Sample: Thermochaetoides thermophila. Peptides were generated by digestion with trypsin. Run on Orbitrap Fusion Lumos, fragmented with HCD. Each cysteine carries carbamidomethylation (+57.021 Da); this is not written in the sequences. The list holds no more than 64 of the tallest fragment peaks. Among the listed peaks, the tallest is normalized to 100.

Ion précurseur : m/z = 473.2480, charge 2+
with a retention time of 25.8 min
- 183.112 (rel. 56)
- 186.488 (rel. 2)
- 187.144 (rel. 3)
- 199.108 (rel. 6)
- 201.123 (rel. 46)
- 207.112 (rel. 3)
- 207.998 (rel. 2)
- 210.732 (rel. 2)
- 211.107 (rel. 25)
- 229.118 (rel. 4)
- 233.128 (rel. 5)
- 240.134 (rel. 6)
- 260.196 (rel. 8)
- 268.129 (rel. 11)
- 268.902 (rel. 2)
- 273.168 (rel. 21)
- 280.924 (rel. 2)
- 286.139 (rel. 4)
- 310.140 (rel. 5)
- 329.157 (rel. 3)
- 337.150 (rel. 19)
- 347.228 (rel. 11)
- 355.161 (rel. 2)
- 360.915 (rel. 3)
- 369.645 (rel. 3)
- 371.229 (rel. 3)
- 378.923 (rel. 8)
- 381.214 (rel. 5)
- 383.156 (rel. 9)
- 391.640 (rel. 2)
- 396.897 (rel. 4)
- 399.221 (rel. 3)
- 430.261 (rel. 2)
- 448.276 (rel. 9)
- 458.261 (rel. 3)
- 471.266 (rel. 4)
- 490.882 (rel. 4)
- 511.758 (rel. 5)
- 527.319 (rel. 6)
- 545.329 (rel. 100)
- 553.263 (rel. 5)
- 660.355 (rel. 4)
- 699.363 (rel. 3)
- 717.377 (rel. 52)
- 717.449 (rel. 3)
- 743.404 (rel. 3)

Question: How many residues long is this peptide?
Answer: The peptide is 9 residues long.

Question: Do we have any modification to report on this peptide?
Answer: None.

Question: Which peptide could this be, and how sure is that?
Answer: EVGDPTSIK
Posterior probability: 99%

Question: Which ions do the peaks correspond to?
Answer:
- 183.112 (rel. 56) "?"
- 186.488 (rel. 2) "?"
- 187.144 (rel. 3) "?"
- 199.108 (rel. 6) "internal-PT"
- 201.123 (rel. 46) "a(2)"
- 207.112 (rel. 3) "?"
- 207.998 (rel. 2) "?"
- 210.732 (rel. 2) "?"
- 211.107 (rel. 25) "b(2)-H2O"
- 229.118 (rel. 4) "b(2)"
- 233.128 (rel. 5) "?"
- 240.134 (rel. 6) "?"
- 260.196 (rel. 8) "y(2)"
- 268.129 (rel. 11) "b(3)-H2O"
- 268.902 (rel. 2) "?"
- 273.168 (rel. 21) "y(5)^2"
- 280.924 (rel. 2) "?"
- 286.139 (rel. 4) "b(3)"
- 310.140 (rel. 5) "?"
- 329.157 (rel. 3) "?"
- 337.150 (rel. 19) "?"
- 347.228 (rel. 11) "y(3)"
- 355.161 (rel. 2) "?"
- 360.915 (rel. 3) "?"
- 369.645 (rel. 3) "?"
- 371.229 (rel. 3) "?"
- 378.923 (rel. 8) "?"
- 381.214 (rel. 5) "?"
- 383.156 (rel. 9) "b(4)-H2O"
- 391.640 (rel. 2) "?"
- 396.897 (rel. 4) "?"
- 399.221 (rel. 3) "internal-PTSI"
- 430.261 (rel. 2) "y(4)-H2O"
- 448.276 (rel. 9) "y(4)"
- 458.261 (rel. 3) "?"
- 471.266 (rel. 4) "?"
- 490.882 (rel. 4) "?"
- 511.758 (rel. 5) "?"
- 527.319 (rel. 6) "y(5)-H2O"
- 545.329 (rel. 100) "y(5)"
- 553.263 (rel. 5) "?"
- 660.355 (rel. 4) "y(6)"
- 699.363 (rel. 3) "y(7)-H2O"
- 717.377 (rel. 52) "y(7)"
- 717.449 (rel. 3) "?"
- 743.404 (rel. 3) "?"

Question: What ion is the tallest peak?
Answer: m/z 545.329 is due to y(5), that is, the last 5 residues (PTSIK), charge 1+.

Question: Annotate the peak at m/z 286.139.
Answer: That's b(3) at m/z 286.139, in other words the first 3 residues (EVG), charge 1+.